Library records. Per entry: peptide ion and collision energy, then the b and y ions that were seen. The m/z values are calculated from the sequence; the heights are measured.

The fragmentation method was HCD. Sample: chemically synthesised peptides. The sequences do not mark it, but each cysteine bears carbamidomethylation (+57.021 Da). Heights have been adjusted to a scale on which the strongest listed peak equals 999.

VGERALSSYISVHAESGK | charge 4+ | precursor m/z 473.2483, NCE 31
147.113;239 "y(1)" / 157.097;74 "b(2)" / 204.134;78 "y(2)"
291.166;206 "y(3)" / 313.685;15 "b(6)^2+" / 314.656;423 "y(6)^2+"
357.201;19 "b(7)^2+" / 364.189;193 "y(10)^3+" / 364.190;193 "y(7)^2+"
400.717;33 "b(8)^2+" / 407.706;393 "y(8)^2+" / 420.209;99 "y(4)"
442.241;41 "b(4)" / 464.248;390 "y(9)^2+" / 467.249;20 "b(13)^3+"
491.246;400 "y(5)" / 513.278;89 "b(5)" / 535.618;33 "y(15)^3+"
545.780;165 "y(10)^2+" / 578.632;97 "y(16)^3+" / 581.960;17 "b(17)^3+"
589.296;115 "y(11)^2+" / 597.639;999 "y(17)^3+" / 626.362;166 "b(6)"
628.305;588 "y(6)" / 632.812;92 "y(12)^2+" / 713.394;76 "b(7)"
727.373;180 "y(7)" / 800.410;115 "b(15)^2+" / 800.426;115 "b(8)"
814.405;823 "y(8)" / 927.489;146 "y(9)" / 963.489;53 "b(9)"
1090.553;29 "y(10)" / 1163.605;91 "b(11)"

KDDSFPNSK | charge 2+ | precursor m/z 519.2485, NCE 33
147.113;807 "y(1)" / 244.129;171 "b(2)" / 359.156;188 "b(3)"
445.241;999 "y(4)" / 592.309;199 "y(5)" / 593.257;459 "b(5)"
679.341;251 "y(6)" / 794.368;363 "y(7)" / 804.352;121 "b(7)"
891.384;179 "b(8)" / 909.395;974 "y(8)"

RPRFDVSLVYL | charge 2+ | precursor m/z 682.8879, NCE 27
132.102;56 "y(1)" / 254.161;62 "b(2)" / 295.165;268 "y(2)"
336.682;275 "b(5)^2+" / 386.217;41 "b(6)^2+" / 410.262;37 "b(3)"
429.733;74 "b(7)^2+" / 486.275;375 "b(8)^2+" / 535.809;999 "b(9)^2+"
617.341;791 "b(10)^2+" / 672.358;200 "b(5)" / 955.513;36 "y(8)"
971.542;61 "b(8)" / 1070.611;138 "b(9)" / 1111.615;48 "y(9)"
1208.667;46 "y(10)"

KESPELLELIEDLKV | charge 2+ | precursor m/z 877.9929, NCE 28
118.086;22 "y(1)" / 246.181;999 "y(2)" / 258.145;165 "b(2)"
345.177;546 "b(3)" / 359.265;787 "y(3)" / 463.745;31 "b(8)^2+"
474.292;254 "y(4)" / 520.287;97 "b(9)^2+" / 571.272;151 "b(5)"
576.829;101 "b(10)^2+" / 603.335;313 "y(5)" / 641.350;79 "b(11)^2+"
684.356;287 "b(6)" / 698.864;280 "b(12)^2+" / 705.908;109 "y(12)^2+"
716.419;198 "y(6)" / 749.424;160 "y(13)^2+" / 755.406;122 "b(13)^2+"
797.440;431 "b(7)" / 813.945;29 "y(14)^2+" / 819.453;271 "b(14)^2+"
829.503;215 "y(7)" / 926.483;368 "b(8)" / 958.546;321 "y(8)"
1039.567;383 "b(9)" / 1071.630;242 "y(9)" / 1152.651;317 "b(10)"
1184.714;133 "y(10)" / 1281.694;159 "b(11)" / 1313.756;47 "y(11)"
1396.721;408 "b(12)" / 1410.809;183 "y(12)" / 1497.841;88 "y(13)"
1509.805;152 "b(13)"